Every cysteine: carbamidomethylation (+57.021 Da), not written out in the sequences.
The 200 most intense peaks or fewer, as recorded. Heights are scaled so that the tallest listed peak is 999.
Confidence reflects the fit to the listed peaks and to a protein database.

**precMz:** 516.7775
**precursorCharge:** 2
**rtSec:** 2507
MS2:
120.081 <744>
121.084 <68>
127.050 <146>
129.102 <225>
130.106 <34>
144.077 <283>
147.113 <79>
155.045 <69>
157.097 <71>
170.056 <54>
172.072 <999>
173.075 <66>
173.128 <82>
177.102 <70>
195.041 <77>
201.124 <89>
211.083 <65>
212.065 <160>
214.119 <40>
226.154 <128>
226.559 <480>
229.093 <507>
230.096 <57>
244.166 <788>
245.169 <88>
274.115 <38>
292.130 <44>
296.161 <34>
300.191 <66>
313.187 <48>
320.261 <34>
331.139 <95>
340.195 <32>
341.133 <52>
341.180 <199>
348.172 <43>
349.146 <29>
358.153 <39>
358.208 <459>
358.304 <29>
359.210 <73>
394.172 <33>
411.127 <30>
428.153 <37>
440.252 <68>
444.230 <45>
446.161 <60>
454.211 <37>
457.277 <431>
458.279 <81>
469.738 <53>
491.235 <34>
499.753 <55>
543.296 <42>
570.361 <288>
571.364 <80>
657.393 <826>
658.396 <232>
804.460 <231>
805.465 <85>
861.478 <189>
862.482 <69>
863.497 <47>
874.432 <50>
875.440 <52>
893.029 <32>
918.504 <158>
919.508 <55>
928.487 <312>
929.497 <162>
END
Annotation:
147.113,y1 +K
244.166,y2 +P
358.208,y3 +N
457.277,y4 +V
570.361,y5 +I
657.393,y6 +S
804.460,y7 +F
861.478,y8 +G
918.504,y9 +G
172.072,b2 +NG
229.093,b3 +G
129.102,y1-H2O
226.154,y2-H2O
340.195,y3-H2O
341.180,y3-NH3
440.252,y4-NH3
155.045,b2-NH3
211.083,b3-H2O
212.065,b3-NH3
358.153,b4-H2O
144.077,a2
173.128,int. SI-CO
201.124,int. SI
214.119,int. VN
292.130,int. GFS
300.191,int. SIV
120.081,imm(F)
121.084,imm(F) M+1
130.106,y1-H2O M+1
173.075,b2 M+1
230.096,b3 M+1
245.169,y2 M+1
359.210,y3 M+1
458.279,y4 M+1
571.364,y5 M+1
658.396,y6 M+1
805.465,y7 M+1
862.482,y8 M+1
919.508,y9 M+1
Peptide call: NGGFSIVNPK
Probability correct: 0.99
Modified residues: none; Molecular formula: C46H73N13O14; Monoisotopic mass: 1031.5400 Da; Backbone bonds with an ion: 9 of 9; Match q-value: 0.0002; Protein: ABC-type transport system, substrate-binding protein (SAMN02745226_01746, A0A1M7T9A5); Residues: 232-241; Species: Fervidobacterium gondwanense; Order taken from the database: none

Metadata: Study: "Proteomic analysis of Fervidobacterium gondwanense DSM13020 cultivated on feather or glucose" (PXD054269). Taxonomy: Fervidobacterium gondwanense DSM 13020. Proteins were subjected to digestion with trypsin. The mass spectrometer used for acquisition was Orbitrap Exploris 480.